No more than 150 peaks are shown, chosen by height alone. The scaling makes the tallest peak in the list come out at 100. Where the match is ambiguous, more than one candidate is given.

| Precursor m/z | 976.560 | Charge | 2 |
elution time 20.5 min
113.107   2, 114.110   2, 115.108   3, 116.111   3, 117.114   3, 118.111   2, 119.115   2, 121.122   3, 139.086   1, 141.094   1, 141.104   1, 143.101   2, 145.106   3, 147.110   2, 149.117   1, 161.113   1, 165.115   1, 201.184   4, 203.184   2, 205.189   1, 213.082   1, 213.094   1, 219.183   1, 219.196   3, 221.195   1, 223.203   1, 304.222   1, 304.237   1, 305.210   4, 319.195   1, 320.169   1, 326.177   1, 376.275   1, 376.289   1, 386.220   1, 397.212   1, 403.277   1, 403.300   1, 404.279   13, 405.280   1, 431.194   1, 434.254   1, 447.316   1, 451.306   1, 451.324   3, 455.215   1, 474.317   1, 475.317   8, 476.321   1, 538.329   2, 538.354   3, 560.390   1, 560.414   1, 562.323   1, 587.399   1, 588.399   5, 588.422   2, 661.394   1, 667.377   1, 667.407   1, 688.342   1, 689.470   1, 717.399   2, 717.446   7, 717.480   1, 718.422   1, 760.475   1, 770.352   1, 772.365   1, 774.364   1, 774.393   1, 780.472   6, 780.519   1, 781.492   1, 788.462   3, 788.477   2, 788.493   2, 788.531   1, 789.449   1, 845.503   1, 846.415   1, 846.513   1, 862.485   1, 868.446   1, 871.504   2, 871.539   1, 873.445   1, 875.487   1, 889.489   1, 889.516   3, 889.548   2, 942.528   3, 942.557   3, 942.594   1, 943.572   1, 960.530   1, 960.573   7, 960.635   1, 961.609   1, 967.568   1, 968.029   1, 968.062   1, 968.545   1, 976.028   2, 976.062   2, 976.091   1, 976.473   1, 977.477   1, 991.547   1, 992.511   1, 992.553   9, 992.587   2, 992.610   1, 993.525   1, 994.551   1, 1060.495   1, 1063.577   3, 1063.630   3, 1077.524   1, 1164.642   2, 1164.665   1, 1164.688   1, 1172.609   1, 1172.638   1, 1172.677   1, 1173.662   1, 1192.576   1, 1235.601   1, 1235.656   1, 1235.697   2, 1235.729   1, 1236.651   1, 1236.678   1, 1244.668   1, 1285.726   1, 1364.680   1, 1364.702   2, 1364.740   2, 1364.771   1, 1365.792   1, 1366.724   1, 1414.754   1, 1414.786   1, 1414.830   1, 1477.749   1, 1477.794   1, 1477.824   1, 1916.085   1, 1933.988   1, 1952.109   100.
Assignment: [+304.2054]-VALEATAPDLESK[+304.2054]
Confidence: secure, 99%
Modified residues: an iTRAQ 8-plex tag on the N-terminus and an iTRAQ 8-plex tag on K13 | Chemical formula: C72[13C]14H146N20[15N]2O28 | Neutral mass: 1951.105 Da | Stretches of unproven order: P8-D9
Annotated peaks: precursor at 1952.109 | b1 at 404.279 | y6 at 992.553 | b2 at 475.317 | b4 at 717.446 | b7 at 960.573 | y4 at 780.472 | b3 at 588.399 | whole tag at 305.210 | b7-18 at 942.557 | y2 at 538.354 | tag reporter at 115.108 | tag reporter at 117.114 | tag reporter at 116.111 | b6 at 889.516 | y1 at 451.324 | y7 at 1063.577 | tag reporter at 121.122 | tag reporter at 118.111 | tag reporter at 114.110 | tag reporter at 113.107 | tag reporter at 119.115 | y8 at 1164.642 | b6-18 at 871.504 | y9 at 1235.697 | b5 at 788.477 | y10 at 1364.740 | a1 at 376.289 | y11 at 1477.794 | b11 at 1414.786 | a3 at 560.414 | b1 isotope at 405.280 | precursor-17^2+ at 968.062 | b2 isotope at 476.321 | a2 at 447.316 | b9 at 1172.638 | int(PDLE) at 455.215 | precursor-18^2+ at 967.568 | b10 at 1285.726

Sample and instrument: Species of origin: Arachis hypogaea. Recorded for this sample: run type: fraction series; material: shell; extract: high-pH reversed-phase peptide fraction; itraq channels: mixed treatment conditions. Protein cleavage by trypsin. Instrument of acquisition: TripleTOF 5600.